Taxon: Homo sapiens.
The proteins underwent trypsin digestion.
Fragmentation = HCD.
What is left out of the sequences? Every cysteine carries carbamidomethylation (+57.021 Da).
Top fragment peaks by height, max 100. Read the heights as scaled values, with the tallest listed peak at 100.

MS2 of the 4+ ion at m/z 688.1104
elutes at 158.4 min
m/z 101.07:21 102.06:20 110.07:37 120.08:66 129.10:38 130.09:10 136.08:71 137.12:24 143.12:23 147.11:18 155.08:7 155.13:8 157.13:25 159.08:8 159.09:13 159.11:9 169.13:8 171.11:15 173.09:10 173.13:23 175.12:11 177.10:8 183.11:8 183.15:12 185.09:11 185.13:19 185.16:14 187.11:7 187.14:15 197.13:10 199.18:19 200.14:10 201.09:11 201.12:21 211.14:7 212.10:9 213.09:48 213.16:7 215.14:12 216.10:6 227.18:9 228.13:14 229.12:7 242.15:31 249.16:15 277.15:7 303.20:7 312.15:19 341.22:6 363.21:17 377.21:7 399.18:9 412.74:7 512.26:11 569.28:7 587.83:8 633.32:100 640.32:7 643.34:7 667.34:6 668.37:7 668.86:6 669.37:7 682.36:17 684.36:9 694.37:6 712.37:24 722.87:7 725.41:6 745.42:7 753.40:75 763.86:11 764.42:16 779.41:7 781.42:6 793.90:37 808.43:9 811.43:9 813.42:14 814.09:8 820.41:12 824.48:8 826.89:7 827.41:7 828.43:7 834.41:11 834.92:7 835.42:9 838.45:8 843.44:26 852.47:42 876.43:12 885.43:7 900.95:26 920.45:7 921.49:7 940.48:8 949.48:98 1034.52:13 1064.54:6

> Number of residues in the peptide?
Its length is 25 residues.

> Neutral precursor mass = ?
2748.412 Da, found by subtracting 1.00728 from the m/z and multiplying the difference by 4.

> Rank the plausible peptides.
GFGHIGIAVPDVYSACKRFEELGVK
Probability: 99%

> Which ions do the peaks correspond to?
633.32 y16^3 | 949.48 y16^2 | 753.40 b8 | 136.08 imm(Y) | 120.08 imm(F) | 213.09 int PD | 852.47 b9 | 129.10 y1-18 | 110.07 imm(H) | 793.90 y13^2 | 242.15 int GIA | 900.95 y15^2 | 843.44 y14^2 | 157.13 int IA-28 | 712.37 y12^2 | 143.12 int IG-28 | 102.06 imm(E) | 312.15 int VPD | 185.13 int IA | 147.11 y1 | 682.36 b7 | 171.11 int IG | 1034.52 y18^2 | 185.09 int PD-28 | 512.26 b5 | 130.09 y1-17 | 197.13 int VP | 835.42 b23^3 | 399.18 b4 | 159.08 int SA | 824.48 a9 | 940.48 y16-18^2 | 169.13 int VP-28 | 177.10 a2 | 303.20 y3 | 569.28 b6 | 834.92 y14-17^2 | 377.21 b8^2 | 725.41 a8 | 668.86 y11^2 | 341.22 int GIAV

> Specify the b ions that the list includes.
b4, b5, b6, b7, b8, b9 and b23.

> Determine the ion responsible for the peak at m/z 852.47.
The peak at m/z 852.47 comes from b9, that is, the first 9 residues (GFGHIGIAV), charge 1+.